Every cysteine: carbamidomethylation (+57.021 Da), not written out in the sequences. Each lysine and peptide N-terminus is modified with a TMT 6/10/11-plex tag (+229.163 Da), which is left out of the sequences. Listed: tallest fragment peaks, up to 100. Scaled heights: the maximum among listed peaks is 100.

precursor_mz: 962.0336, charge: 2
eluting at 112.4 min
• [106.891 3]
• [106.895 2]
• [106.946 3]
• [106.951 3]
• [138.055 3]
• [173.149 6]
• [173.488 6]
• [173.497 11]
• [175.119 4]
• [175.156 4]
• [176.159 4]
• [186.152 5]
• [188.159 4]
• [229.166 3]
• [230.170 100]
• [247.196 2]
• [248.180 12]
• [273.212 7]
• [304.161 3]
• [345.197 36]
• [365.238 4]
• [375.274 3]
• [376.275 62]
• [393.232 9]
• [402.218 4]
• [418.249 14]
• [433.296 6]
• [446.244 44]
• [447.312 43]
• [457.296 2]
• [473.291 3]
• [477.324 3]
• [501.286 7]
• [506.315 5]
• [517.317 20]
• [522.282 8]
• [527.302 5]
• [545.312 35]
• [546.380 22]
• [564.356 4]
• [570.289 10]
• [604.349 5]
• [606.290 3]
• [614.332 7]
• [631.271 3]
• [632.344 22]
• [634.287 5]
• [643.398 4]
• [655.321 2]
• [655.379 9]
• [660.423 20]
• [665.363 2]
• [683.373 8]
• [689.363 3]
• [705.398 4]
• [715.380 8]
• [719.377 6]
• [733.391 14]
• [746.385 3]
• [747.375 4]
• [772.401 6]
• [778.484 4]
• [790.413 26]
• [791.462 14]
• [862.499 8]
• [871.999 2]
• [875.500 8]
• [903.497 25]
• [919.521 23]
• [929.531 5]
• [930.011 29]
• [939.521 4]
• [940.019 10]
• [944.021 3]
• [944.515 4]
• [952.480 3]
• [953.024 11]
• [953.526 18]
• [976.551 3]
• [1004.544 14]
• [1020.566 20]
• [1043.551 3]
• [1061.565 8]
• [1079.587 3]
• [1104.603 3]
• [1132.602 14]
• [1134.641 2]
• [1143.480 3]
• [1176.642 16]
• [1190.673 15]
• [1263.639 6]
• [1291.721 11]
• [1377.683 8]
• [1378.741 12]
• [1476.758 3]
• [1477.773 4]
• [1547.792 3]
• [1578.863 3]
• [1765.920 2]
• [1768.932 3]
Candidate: DTVSTGLTGAMNVAK [0.99]
Share of listed intensity explained: 72%
Neutral mass: 1922.053 Da
Residues the ladder does not order: none
Interpreted peaks: 230.170 (intact tag); 345.197 (b1); 376.275 (y1); 418.249 (a2); 446.244 (b2); 447.312 (y2); 517.317 (a3); 527.302 (b3-18); 545.312 (b3); 546.380 (y3); 604.349 (a4); 614.332 (b4-18); 632.344 (b4); 643.398 (y4-17); 660.423 (y4); 705.398 (a5); 715.380 (b5-18); 733.391 (b5); 772.401 (b6-18); 790.413 (b6); 791.462 (y5); 862.499 (y6); 875.500 (a7); 903.497 (b7); 919.521 (y7); 953.024 (p-18^2+); 953.526 (p-17^2+); 976.551 (a8); 1004.544 (b8); 1020.566 (y8); 1043.551 (b9-18); 1061.565 (b9); 1104.603 (a10); 1132.602 (b10); 1190.673 (y10); 1263.639 (b11); 1291.721 (y11); 1377.683 (b12); 1378.741 (y12); 1476.758 (b13); 1477.773 (b13 13C); 1547.792 (b14); 1578.863 (y14)

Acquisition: Derived from Sus scrofa domesticus. Experimental condition: strain: Large White; material: myocardial tissue. The sample was digested using trypsin. Instrument = Orbitrap Fusion; fragmentation = HCD.